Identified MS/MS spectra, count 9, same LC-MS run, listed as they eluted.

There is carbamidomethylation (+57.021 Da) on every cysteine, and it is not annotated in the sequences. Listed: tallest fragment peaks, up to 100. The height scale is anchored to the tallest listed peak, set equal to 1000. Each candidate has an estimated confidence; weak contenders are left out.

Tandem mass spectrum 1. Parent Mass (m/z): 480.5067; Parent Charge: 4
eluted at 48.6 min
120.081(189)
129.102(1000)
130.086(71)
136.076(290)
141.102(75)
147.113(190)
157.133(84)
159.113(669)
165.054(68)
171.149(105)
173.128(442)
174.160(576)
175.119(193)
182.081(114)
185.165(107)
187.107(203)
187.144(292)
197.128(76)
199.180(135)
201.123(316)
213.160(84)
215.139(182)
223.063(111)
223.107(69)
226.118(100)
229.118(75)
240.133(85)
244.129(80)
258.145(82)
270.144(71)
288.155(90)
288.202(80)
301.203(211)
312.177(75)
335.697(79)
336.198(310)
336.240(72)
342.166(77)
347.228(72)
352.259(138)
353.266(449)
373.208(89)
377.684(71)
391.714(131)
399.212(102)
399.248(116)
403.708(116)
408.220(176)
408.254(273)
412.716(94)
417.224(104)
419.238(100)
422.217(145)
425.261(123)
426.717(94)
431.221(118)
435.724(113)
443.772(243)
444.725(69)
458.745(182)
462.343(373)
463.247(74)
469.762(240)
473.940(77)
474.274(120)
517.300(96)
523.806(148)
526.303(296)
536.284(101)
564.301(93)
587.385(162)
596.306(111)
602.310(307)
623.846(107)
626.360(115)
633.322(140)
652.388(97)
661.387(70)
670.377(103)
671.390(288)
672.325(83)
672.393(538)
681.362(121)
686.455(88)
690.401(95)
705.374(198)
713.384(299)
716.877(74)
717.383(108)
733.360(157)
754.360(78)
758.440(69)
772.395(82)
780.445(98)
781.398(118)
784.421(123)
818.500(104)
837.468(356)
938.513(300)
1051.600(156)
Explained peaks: 147.113: y1+ +K, 347.228: y3+ +SI, 690.401: y6+ +ELT, 818.500: y7+ +K, 474.274: y8++ +E, 523.806: y9++ +V, 623.846: y11++ +AE, 681.362: y12++ +D, 716.877: y13++ +A, 781.398: y14++ +E, 602.310: y16+++ +DK, 229.118: b2+ +ID, 672.325: b6+, 129.102: y1-H2O+, 130.086: y1-NH3+, 672.393: y6-H2O+, 772.395: y14-H2O++, 270.144: b5-H2O++, 201.123: a2+, 717.383: y13++ 13C
Potential peptides:
1. IDKEADAEVEKELTSIK as its M+1 isotope | confident, 99%
Order taken from the database: A7-E8, E12-T14, S15-I16

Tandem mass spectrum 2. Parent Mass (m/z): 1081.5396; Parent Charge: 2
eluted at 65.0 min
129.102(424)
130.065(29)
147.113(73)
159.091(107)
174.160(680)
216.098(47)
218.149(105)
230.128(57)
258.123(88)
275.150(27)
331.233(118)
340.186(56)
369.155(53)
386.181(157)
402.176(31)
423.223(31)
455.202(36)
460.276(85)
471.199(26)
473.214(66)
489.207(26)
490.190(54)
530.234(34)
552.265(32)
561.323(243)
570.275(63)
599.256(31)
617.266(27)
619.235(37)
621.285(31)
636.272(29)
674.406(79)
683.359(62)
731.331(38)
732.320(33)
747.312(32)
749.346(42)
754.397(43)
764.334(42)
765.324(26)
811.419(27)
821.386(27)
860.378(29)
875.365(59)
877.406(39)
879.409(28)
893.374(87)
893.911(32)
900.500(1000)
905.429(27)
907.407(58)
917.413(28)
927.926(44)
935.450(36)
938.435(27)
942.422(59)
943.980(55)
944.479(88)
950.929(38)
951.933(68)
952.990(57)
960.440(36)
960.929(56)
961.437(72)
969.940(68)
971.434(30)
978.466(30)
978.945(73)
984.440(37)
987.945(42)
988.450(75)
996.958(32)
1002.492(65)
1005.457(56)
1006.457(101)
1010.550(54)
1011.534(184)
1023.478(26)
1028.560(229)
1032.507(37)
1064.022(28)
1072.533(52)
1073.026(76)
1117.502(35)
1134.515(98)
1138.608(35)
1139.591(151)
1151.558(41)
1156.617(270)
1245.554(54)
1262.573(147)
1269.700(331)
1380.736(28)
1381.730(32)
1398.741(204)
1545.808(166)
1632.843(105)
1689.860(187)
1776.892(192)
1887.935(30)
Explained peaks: 147.113: y1+ +K, 218.149: y2+ +A, 331.233: y3+ +I, 460.276: y4+ +E, 561.323: y5+ +T, 674.406: y6+ +I, 900.500: y8+ +PE, 1028.560: y9+ +Q, 1156.617: y10+ +Q, 1269.700: y11+ +L, 1398.741: y12+ +E, 1545.808: y13+ +F, 1632.843: y14+ +S, 1689.860: y15+ +G, 1776.892: y16+ +S, 952.990: y17++ +Q, 258.123: b2+ +WA, 386.181: b3+ +Q, 473.214: b4+ +S, 530.234: b5+ +G, 617.266: b6+ +S, 764.334: b7+ +F, 893.374: b8+ +E, 1006.457: b9+ +L, 1134.515: b10+ +Q, 1262.573: b11+ +Q, 129.102: y1-H2O+, 1010.550: y9-H2O+, 1011.534: y9-NH3+, 1138.608: y10-H2O+, 1139.591: y10-NH3+, 1380.736: y12-H2O+, 1887.935: y17-NH3+, 943.980: y17-H2O++, 369.155: b3-NH3+, 455.202: b4-H2O+, 599.256: b6-H2O+, 747.312: b7-NH3+, 875.365: b8-H2O+, 988.450: b9-H2O+, 1245.554: b11-NH3+, 230.128: a2+, 978.466: a9+, 1072.533: precursor-H2O++, 1073.026: precursor-NH3++, 216.098: int(QS), 340.186: int(PEI), 570.275: int(PEITE), 683.359: int(PEITEI), 159.091: imm. W, 944.479: y17-H2O++ 13C, 1381.730: y12-H2O+ 13C
Potential peptides:
1. WAQSGSFELQQPEITEIAK | confident, 98%
Mass error: -2.1 ppm
Order taken from the database: W1-A2, P12-E13

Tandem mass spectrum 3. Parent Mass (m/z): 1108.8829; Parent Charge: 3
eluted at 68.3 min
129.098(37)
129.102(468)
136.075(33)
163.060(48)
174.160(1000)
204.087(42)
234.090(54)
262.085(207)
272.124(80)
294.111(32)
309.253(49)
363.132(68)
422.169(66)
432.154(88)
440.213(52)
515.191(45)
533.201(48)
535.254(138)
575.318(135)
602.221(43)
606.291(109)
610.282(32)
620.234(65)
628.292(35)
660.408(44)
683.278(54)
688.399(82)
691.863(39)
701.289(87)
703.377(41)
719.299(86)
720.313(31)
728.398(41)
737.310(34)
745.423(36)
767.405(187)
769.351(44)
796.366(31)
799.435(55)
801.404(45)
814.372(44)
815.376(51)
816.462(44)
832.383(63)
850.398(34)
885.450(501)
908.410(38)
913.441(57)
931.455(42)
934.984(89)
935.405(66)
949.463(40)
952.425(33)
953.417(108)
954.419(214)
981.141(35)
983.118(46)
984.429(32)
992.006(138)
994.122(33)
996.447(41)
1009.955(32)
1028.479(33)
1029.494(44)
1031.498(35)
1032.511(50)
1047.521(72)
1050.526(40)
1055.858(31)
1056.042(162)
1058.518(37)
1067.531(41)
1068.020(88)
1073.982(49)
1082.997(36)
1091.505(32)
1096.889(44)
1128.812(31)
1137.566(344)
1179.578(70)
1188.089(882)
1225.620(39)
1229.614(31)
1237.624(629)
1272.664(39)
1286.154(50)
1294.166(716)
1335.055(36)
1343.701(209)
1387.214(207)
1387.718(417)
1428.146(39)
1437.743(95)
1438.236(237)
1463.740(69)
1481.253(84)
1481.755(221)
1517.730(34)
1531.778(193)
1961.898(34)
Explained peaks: 767.405: y7+, 1225.620: y11+, 801.404: y14++ +GYR, 885.450: y16++ +PA, 934.984: y17++ +V, 992.006: y18++ +N, 1056.042: y19++ +Q, 1137.566: y20++ +Y, 1188.089: y21++ +T, 1237.624: y22++ +V, 1294.166: y23++ +L, 1343.701: y24++ +V, 1387.214: y25++ +S, 1437.743: y26++ +T, 1481.253: y27++ +S, 1531.778: y28++ +T, 262.085: b2+ +TC, 363.132: b3+ +T, 737.310: b7+, 850.398: b8+ +L, 949.463: b9+ +V, 1047.521: y19-NH3++, 1179.578: y21-NH3++, 432.154: b4-H2O+, 533.201: b5-H2O+, 620.234: b6-H2O+, 719.299: b7-H2O+, 832.383: b8-H2O+, 931.455: b9-H2O+, 234.090: a2+, 136.075: imm. Y, 1387.718: y25++ 13C, 1438.236: y26++ 13C, 1481.755: y27++ 13C
Potential peptides:
1. TCTSTSVLVTYQNVPAGYRPFVDAYVSATR as its M+1 isotope | confident, 98%
Order taken from the database: T1-C2, P15-A16, G17-R19, P20-D23, A24-R30

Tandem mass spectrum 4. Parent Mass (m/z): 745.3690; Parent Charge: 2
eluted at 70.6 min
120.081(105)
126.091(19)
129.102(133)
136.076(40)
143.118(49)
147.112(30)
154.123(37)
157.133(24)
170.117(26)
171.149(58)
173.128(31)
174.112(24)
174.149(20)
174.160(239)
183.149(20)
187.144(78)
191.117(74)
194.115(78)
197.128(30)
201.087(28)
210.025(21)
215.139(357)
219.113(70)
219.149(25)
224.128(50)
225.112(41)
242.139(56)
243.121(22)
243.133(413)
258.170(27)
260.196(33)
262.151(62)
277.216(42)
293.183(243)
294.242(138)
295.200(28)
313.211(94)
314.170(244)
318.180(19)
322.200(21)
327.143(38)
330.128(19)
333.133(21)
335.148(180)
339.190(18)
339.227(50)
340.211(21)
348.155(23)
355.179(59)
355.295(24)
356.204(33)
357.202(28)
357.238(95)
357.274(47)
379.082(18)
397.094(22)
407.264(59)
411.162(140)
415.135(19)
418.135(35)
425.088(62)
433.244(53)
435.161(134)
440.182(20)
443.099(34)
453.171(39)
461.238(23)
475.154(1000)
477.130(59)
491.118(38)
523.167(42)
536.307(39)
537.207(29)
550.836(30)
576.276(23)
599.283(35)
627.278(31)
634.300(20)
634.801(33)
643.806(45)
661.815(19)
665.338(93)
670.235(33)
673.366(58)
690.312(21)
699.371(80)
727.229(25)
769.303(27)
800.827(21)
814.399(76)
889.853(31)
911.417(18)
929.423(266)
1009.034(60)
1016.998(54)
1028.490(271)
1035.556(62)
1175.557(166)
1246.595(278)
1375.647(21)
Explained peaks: 147.112: y1+ +K, 260.196: y2+ +L, 407.264: y3+ +F, 536.307: y4+ +E, 699.371: y5+ +Y, 814.399: y6+ +D, 929.423: y7+ +D, 1028.490: y8+ +V, 1175.557: y9+ +F, 1246.595: y10+ +A, 1375.647: y11+ +E, 243.133: b2+ +LE, 314.170: b3+ +A, 461.238: b4+ +F, 129.102: y1-H2O+, 911.417: y7-H2O+, 215.139: a2+, 433.244: a4+, 318.180: int(AFV), 330.128: int(VDD), 348.155: int(EAF), 440.182: int(YEF), 523.167: int(DDYE), 120.081: imm. F, 136.076: imm. Y
Potential peptides:
1. LEAFVDDYEFLK as its M+1 isotope | confident, 99%
Order taken from the database: none

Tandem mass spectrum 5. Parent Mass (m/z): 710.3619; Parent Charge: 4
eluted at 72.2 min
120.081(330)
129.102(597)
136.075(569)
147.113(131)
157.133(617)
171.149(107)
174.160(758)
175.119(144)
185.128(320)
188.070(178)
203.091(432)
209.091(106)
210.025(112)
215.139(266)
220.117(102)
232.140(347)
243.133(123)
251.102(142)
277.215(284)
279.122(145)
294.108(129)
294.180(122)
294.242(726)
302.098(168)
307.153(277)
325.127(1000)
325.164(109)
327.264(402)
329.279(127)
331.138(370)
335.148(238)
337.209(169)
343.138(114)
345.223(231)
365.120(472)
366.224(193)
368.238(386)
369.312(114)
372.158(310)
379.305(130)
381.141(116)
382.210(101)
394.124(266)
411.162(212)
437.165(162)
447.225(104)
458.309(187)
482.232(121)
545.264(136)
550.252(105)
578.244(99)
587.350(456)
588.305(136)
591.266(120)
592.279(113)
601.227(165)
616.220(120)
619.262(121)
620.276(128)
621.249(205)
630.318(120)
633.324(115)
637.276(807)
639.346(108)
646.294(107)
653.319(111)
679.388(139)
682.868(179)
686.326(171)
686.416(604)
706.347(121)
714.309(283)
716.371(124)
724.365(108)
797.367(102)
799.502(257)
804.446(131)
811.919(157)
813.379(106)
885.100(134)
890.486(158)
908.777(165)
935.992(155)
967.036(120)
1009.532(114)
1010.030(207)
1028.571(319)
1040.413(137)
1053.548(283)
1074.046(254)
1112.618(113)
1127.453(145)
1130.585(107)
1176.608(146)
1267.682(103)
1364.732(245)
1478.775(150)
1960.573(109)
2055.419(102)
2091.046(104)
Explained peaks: 147.113: y1+ +K, 294.180: y2+ +F, 890.486: y7+, 1053.548: y8+ +Y, 1267.682: y10+ +TI, 1364.732: y11+ +P, 682.868: y11++, 1478.775: y12+ +N, 935.992: y15++ +TYK, 1009.532: y16++ +F, 1074.046: y17++ +E, 716.371: y17+++, 1130.585: y18++ +I, 885.100: y21+++ +DDY, 908.777: y22+++ +A, 185.128: b2+ +IA, 578.244: b5+ +DDY, 129.102: y1-H2O+, 157.133: a2+, 550.252: a5+, 120.081: imm. F, 136.075: imm. Y, 1010.030: y16++ 13C
Potential peptides:
1. IADDYIEFTYKNPTIYHVVNFFK as its M+1 isotope | confident, 99%
Order taken from the database: D3-Y5, T9-K11, T14-I15, H17-F21

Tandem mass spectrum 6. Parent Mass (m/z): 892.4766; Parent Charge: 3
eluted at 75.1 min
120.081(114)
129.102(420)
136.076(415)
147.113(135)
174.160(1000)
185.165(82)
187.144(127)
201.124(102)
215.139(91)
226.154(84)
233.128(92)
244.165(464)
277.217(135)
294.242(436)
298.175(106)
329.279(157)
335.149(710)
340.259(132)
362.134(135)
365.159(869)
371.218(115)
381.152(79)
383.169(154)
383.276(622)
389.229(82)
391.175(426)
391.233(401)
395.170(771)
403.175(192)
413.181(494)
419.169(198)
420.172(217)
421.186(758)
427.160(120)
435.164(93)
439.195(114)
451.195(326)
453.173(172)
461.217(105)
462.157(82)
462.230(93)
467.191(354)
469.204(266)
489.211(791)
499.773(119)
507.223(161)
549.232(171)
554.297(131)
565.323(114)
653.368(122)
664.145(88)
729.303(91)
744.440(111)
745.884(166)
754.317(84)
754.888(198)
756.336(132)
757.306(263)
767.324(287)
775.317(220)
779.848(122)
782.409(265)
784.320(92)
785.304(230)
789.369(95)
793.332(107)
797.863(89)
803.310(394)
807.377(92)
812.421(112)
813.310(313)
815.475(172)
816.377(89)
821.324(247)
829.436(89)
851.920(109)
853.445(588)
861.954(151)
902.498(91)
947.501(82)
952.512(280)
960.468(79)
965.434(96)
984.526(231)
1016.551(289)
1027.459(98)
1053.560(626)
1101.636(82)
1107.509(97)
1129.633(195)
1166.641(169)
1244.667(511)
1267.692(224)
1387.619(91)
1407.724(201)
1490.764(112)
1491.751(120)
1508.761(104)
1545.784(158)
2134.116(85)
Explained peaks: 147.113: y1+ +K, 244.165: y2+ +P, 391.233: y3+ +F, 554.297: y4+ +Y, 653.368: y5+ +V, 782.409: y6+ +E, 853.445: y7+ +A, 952.512: y8+ +V, 1053.560: y9+ +T, 1166.641: y10+ +I, 1267.692: y11+ +T, 1545.784: y13+ +DY, 383.276: b3+ +RLI, 744.440: b6+ +PYT, 815.475: b7+ +A, 1016.551: b9+ +SN, 1129.633: b10+ +I, 565.323: b10++, 1244.667: b11+ +D, 1407.724: b12+ +Y, 1508.761: b13+ +T, 754.888: b13++, 861.954: b15++ +IT, 129.102: y1-H2O+, 226.154: y2-H2O+, 499.773: b9-H2O++, 1490.764: b13-H2O+, 1491.751: b13-NH3+, 745.884: b13-H2O++, 1101.636: a10+, 120.081: imm. F, 136.076: imm. Y
Potential peptides:
1. RLIPYTASNIDYTITVAEVYFPK as its M+1 isotope | confident, 99%
Order taken from the database: R1-I3, P4-T6, S8-N9

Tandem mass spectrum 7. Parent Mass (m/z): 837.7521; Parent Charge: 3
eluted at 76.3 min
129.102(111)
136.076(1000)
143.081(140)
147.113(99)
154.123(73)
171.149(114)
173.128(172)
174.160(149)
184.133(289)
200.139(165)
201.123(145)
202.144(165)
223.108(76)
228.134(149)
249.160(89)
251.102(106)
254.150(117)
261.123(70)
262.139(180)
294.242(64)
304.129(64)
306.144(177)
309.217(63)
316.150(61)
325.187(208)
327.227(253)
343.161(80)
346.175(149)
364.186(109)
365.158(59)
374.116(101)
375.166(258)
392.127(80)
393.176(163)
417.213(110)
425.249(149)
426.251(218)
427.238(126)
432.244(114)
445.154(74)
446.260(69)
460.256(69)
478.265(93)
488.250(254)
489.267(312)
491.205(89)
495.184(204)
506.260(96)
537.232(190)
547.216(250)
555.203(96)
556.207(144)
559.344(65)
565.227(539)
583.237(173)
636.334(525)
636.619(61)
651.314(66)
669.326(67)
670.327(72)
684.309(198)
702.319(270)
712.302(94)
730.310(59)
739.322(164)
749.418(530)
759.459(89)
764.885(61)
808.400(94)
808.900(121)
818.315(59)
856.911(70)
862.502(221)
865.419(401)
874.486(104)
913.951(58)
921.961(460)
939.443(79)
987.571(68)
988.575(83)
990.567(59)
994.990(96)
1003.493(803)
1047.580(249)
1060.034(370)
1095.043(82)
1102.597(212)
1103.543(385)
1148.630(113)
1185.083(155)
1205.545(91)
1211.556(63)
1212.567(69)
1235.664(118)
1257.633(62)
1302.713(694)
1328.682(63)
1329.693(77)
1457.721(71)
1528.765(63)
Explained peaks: 147.113: y1+ +K, 262.139: y2+ +D, 432.244: y4+ +GI, 489.267: y5+ +G, 636.334: y6+ +F, 749.418: y7+ +I, 862.502: y8+ +I, 990.567: y9+ +Q, 1047.580: y10+ +G, 1148.630: y11+ +T, 1235.664: y12+ +S, 1457.721: y14+ +E(na)A, 1528.765: y15+ +A, 764.885: y15++, 808.400: y16++ +S, 865.419: y17++ +N, 921.961: y18++ +L, 1003.493: y19++ +Y, 1060.034: y20++ +L, 1103.543: y21++ +S, 1185.083: y22++ +Y, 143.081: b2+ +AA, 306.144: b3+ +Y, 393.176: b4+ +S, 506.260: b5+ +L, 669.326: b6+ +Y, 1205.545: b11+, 129.102: y1-H2O+, 856.911: y17-NH3++, 994.990: y19-NH3++, 1095.043: y21-NH3++, 375.166: b4-H2O+, 488.250: b5-H2O+, 651.314: b6-H2O+, 478.265: a5+, 173.128: int(SL-CO), 200.139: int(LN-CO), 201.123: int(SL), 223.108: int(YS-CO), 228.134: int(LN), 251.102: int(YS), 343.161: int(GGID), 346.175: int(YSL-H2O), 364.186: int(YSL), 136.076: imm. Y, 808.900: y16++ 13C
Potential peptides:
1. AAYSLYLNSAEASTGQIIFGGIDK plus a sodium ion in place of a proton (+21.982 Da), site not determined | probable, 90%

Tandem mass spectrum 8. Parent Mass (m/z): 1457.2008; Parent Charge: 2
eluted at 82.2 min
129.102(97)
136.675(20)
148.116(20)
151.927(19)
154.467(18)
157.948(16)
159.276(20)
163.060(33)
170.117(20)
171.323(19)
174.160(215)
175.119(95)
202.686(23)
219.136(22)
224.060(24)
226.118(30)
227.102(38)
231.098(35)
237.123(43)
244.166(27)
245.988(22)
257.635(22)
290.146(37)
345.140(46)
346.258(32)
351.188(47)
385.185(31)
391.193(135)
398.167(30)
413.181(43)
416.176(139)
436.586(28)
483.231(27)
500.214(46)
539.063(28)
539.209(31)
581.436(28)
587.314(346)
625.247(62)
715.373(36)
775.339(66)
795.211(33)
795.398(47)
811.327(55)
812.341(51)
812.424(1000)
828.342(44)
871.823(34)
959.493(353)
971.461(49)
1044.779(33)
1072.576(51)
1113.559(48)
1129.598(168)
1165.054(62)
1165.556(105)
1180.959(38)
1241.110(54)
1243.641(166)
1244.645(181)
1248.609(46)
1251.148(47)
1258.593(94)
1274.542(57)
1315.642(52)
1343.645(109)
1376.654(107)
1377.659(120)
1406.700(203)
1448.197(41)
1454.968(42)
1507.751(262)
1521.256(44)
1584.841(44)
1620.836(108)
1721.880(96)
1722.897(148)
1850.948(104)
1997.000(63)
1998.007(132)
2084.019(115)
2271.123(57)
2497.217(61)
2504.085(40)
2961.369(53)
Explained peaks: 175.119: y1+ +R, 290.146: y2+ +D, 391.193: y3+ +T, 587.314: y5+ +PV, 715.373: y6+ +Q, 812.424: y7+ +P, 959.493: y8+ +F, 1072.576: y9+ +L, 1129.598: y10+ +G, 1243.641: y11+ +N, 1406.700: y12+ +Y, 1507.751: y13+ +T, 1620.836: y14+ +L, 1721.880: y15+ +T, 1997.000: y17+ +FQ, 1248.609: y21++, 231.098: b2+ +TE, 345.140: b3+ +N, 416.176: b4+ +A, 795.398: y7-NH3+, 398.167: b4-H2O+, 625.247: b6-NH3+, 811.327: b7-NH3+, 226.118: int(PQ), 227.102: int(PE), 413.181: int(PEW), 500.214: int(PEWS), 775.339: int(PEWSFQ), 1244.645: y11+ 13C, 1722.897: y15+ 13C, 1998.007: y17+ 13C
Potential peptides:
1. TENAPEWSFQTLTYNGLFPQPVTDR as its M+2 isotope | confident, 98%
Order taken from the database: T1-E2, P5-S8, F9-Q10, P21-V22

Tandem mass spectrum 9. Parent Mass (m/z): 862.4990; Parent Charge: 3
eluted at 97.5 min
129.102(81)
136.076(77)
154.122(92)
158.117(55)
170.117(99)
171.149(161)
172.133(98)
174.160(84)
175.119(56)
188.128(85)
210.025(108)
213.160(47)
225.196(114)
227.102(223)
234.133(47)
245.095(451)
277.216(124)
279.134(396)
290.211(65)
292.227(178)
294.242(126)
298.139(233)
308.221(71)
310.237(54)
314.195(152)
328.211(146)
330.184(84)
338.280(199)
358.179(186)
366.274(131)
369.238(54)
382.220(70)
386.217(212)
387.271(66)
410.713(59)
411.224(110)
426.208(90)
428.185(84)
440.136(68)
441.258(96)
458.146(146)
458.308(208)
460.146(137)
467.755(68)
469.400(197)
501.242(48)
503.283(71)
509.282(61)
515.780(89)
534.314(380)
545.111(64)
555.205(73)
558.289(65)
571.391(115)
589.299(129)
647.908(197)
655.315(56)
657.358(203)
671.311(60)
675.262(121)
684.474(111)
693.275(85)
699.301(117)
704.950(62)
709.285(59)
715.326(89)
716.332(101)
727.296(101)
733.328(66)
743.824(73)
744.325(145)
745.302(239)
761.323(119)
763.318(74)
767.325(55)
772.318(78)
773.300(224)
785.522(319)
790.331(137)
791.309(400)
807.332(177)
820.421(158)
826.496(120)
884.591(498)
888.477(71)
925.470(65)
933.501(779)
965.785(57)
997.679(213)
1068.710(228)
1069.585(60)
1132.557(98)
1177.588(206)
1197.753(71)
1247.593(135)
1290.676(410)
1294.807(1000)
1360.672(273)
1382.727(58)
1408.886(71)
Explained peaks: 175.119: y1+ +R, 387.271: y3+ +IV, 458.308: y4+ +A, 571.391: y5+ +L, 684.474: y6+ +L, 785.522: y7+ +T, 884.591: y8+ +V, 997.679: y9+ +I, 1068.710: y10+ +A, 1197.753: y11+ +E, 1294.807: y12+ +P, 647.908: y12++, 826.496: y15++ +PM(ox)I, 558.289: b6+, 657.358: b7+ +V, 820.421: b8+ +Y, 410.713: b8++, 933.501: b9+ +L, 515.780: b10++ +P, 1177.588: b11+ +M(ox), 589.299: b11++, 1290.676: b12+ +I, 298.139: int(PEA), 358.179: int(LPM(ox)), 411.224: int(IPEA), 655.315: int(PM(ox)IPEA), 136.076: imm. Y
Potential peptides:
1. KGDSVAVYLPM(ox)IPEAIVTLLAIVR as its M+1 isotope | confident, 99%
Order taken from the database: K1-A6, I22-V23

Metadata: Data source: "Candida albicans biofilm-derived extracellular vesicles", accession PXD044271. Sample organism: Candida albicans. Experimental condition: strain: SC5314; material: biofilm-derived extracellular vesicles; medium: RPMI 1640 with HEPES; time: 48 h biofilm growth. Cleaved with trypsin. Instrument of acquisition: Q Exactive HF.